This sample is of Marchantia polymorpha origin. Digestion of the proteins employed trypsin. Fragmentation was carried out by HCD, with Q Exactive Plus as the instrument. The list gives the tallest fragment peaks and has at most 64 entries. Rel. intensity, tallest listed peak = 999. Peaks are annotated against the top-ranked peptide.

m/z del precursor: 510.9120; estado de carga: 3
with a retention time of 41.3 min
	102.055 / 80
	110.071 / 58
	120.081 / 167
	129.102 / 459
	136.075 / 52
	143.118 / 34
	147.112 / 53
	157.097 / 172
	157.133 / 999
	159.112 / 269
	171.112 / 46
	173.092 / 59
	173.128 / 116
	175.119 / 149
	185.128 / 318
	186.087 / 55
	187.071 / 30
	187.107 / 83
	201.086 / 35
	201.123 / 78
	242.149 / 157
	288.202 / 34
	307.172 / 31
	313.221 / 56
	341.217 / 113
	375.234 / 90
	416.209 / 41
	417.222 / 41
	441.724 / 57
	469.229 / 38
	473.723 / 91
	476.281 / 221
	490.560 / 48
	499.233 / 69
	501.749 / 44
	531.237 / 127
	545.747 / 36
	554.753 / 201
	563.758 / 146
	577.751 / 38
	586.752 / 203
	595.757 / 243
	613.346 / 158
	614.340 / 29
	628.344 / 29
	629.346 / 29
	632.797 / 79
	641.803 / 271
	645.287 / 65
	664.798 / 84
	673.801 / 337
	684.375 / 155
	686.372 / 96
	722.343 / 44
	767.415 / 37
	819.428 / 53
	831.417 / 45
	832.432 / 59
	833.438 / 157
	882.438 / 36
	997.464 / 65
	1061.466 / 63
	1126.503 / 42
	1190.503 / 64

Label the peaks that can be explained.
y1 +R	175.119
y2 +I	288.202
y3 +S	375.234
y4 +T	476.281
y5 +H	613.346
y5 2+	307.172
y6 +A	684.375
y7 +M[Oxidation]	831.417
y7 2+	416.209
y8 2+ +D	473.723
y9 +D	1061.466
y9 2+	531.237
y10 +E	1190.503
y10 2+	595.757
y11 2+ +V	645.287
y12 2+ +G	673.801
b2 +AL	185.128
b3 +G	242.149
b4 +V	341.217
y7-CH4SO	767.415
y8-CH4SO	882.438
y8-CH4SO 2+	441.724
y9-CH4SO	997.464
y10-CH4SO	1126.503
y10-CH4SO 2+	563.758
y10-H2O 2+	586.752
y12-CH4SO 2+	641.803
y12-H2O 2+	664.798
a2	157.133
a4	313.221
int. GV-CO	129.102
int. LG-CO	143.118
int. GV	157.097
int. LG	171.112
int. SI-CO	173.128
int. SI	201.123
imm E	102.055
imm H	110.071

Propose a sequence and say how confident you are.
ALGVEDDM[Oxidation]AHTSIR
Confidence: high, 99%

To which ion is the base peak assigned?
The peak at m/z 157.133 belongs to a2, i.e. the first 2 residues (AL), charge 1+, minus CO.